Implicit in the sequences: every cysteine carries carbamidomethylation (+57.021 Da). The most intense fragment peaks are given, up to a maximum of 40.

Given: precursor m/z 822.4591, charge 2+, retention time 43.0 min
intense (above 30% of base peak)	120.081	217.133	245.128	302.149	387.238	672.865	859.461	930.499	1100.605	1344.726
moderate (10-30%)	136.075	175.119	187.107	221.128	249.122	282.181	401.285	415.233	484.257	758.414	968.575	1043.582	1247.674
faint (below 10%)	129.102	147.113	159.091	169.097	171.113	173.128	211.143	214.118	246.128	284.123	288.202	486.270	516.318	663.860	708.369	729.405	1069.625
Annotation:
175.119 → y1 +R
288.202 → y2 +I
401.285 → y3 +L
516.318 → y4 +D
758.414 → y6 +NQ
859.461 → y7 +T
930.499 → y8 +A
1043.582 → y9 +I
1100.605 → y10 +G
1247.674 → y11 +F
1344.726 → y12 +P
672.865 → y12++
729.405 → y13++ +L
187.107 → b2 +VS
663.860 → y12-H2O++
169.097 → b2-H2O
282.181 → b3-H2O
171.113 → GI internal
211.143 → LP internal
217.133 → PF-CO internal
245.128 → PF internal
302.149 → PFG internal
415.233 → LPFG internal
486.270 → PFGIA internal
120.081 → imm(F)
Proposed peptides:
1. VSLPFGIATNQDLIR - 99%
Modified residues: none
Calculated monoisotopic mass: 1642.9043 Da
Intensity explained: 81%
From protein: Hemicentin-1 (HMCN1, Q96RW7)
Residues the ladder does not order: V1-S2, N10-Q11

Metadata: Organism(s): Homo sapiens. Recorded for this sample: material: urine; clinical group: healthy; extract: protein fraction (ultrafiltration retentate, digested); fraction: fraction 3-5; method: LC-MS/MS, Q Exactive. The method of fragmentation was HCD.